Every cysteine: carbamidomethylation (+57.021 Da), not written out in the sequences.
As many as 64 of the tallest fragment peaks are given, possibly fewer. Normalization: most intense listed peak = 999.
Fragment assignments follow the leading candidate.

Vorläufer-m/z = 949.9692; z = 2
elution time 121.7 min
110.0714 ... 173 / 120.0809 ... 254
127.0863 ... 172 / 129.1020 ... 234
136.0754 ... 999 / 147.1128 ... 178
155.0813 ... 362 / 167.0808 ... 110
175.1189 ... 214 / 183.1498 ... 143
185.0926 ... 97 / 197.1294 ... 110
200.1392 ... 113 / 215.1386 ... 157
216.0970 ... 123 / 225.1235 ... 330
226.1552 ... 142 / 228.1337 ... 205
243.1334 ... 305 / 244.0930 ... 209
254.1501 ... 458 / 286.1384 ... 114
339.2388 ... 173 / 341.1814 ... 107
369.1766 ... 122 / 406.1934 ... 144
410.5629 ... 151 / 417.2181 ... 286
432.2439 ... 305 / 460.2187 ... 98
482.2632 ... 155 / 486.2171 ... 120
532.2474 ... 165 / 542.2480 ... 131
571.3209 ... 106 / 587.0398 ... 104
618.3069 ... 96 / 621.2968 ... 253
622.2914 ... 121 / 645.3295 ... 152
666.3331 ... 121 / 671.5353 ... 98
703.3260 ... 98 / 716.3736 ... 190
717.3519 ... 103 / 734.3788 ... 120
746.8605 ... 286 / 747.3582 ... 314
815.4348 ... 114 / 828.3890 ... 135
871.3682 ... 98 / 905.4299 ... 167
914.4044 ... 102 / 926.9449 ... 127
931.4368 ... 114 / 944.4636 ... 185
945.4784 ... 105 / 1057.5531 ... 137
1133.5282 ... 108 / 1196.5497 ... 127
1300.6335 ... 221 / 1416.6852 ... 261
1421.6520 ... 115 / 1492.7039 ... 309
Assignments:
ion	m/z
b2-H2O	225.1235
b2	243.1334
y4	417.2181
y12	1300.6335
y1	175.1189
DGA internal	244.0930
y7	716.3736
y9	944.4636
y5	532.2474
a2	215.1386
y6	645.3295
y10	1057.5531
b4	486.2171
y8	815.4348
LDG internal	286.1384
Top candidate: LEQDINELEVALDGANR
Assignment confidence: 90%
Lower-ranked matches: none in contention
Mods: none; Theoretical neutral mass: 1897.9381 Da; Mass error: -7.5 ppm; Matched intensity: 25%; Backbone bonds with an ion: 11 of 16; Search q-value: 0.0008; Order taken from the database: L1-E2, Q3-D4, N6-E7, G14-N16

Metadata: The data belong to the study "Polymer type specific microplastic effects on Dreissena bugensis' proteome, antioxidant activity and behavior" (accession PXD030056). The sample was sourced from Dreissena rostriformis bugensis. Sample conditions: material: digestive gland. The proteins had been digested by trypsin. Instrument for these spectra: Q Exactive HF-X.